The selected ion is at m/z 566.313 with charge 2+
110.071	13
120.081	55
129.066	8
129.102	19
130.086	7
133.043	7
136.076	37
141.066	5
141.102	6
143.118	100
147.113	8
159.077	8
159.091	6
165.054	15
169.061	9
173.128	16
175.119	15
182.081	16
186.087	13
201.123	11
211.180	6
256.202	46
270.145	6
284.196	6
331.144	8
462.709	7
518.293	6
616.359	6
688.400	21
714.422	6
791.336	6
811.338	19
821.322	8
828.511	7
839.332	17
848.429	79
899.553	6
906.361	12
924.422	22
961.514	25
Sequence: [Carbamidomethyl]-LLC[Carbamidomethyl]GLLTER
Confidence: probable
Other possibilities: nothing close
PTMs: carbamidomethylation on the N-terminus and carbamidomethylation on C3
Calculated mass: 1130.6118 Da
Stretches of unproven order: G4-L5, L6-E8
Fragment assignments:
110.071	13 n/a
120.081	55 n/a
129.066	8 n/a
129.102	19 n/a
130.086	7 n/a
133.043	7 imm(C(cam))
136.076	37 n/a
141.066	5 n/a
141.102	6 n/a
143.118	100 a1
147.113	8 n/a
159.077	8 n/a
159.091	6 n/a
165.054	15 n/a
169.061	9 n/a
173.128	16 n/a
175.119	15 y1
182.081	16 n/a
186.087	13 n/a
201.123	11 n/a
211.180	6 n/a
256.202	46 a2
270.145	6 n/a
284.196	6 b2
331.144	8 int LC[Carbamidomethyl]G
462.709	7 n/a
518.293	6 y4
616.359	6 n/a
688.400	21 y6
714.422	6 n/a
791.336	6 n/a
811.338	19 n/a
821.322	8 n/a
828.511	7 n/a
839.332	17 n/a
848.429	79 y7
899.553	6 n/a
906.361	12 n/a
924.422	22 n/a
961.514	25 y8

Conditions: The material is from Bos taurus. Recorded for this sample: material: rod outer segment membranes. The digestion used trypsin. For these measurements the instrument was Orbitrap Exploris 480 and fragmentation was done by HCD.